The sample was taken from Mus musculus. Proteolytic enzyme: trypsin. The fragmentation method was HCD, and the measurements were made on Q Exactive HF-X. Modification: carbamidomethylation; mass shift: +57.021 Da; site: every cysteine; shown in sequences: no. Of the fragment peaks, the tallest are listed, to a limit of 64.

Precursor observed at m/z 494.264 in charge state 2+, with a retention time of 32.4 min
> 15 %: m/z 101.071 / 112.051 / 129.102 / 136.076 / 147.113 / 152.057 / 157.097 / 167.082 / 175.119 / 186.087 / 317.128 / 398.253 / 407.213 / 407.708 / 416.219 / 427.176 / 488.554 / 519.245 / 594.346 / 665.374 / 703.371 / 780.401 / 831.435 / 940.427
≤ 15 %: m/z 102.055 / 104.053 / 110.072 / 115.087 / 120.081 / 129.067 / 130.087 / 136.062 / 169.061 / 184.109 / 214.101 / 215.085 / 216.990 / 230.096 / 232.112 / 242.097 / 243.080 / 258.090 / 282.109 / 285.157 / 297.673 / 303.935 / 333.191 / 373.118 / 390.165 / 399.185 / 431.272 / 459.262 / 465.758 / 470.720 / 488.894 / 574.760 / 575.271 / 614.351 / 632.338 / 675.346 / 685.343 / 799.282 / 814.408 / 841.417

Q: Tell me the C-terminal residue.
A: K, that is, lysine.

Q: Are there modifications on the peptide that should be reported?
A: No, none to report.

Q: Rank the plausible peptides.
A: GVQADRVDK
Match confidence: 99%

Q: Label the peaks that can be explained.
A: imm(Q) (101.071) | a2 (129.102) | y1-NH3 (130.087) | y1 (147.113) | b2 (157.097) | b3 (285.157) | y7-H2O²⁺ (407.213) | y7-NH3²⁺ (407.708) | y7²⁺ (416.219) | y8²⁺ (465.758) | y5 (632.338) | y6 (703.371) | y7-NH3 (814.408) | y7 (831.435) | b8 (841.417)

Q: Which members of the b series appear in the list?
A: b2, b3 and b8.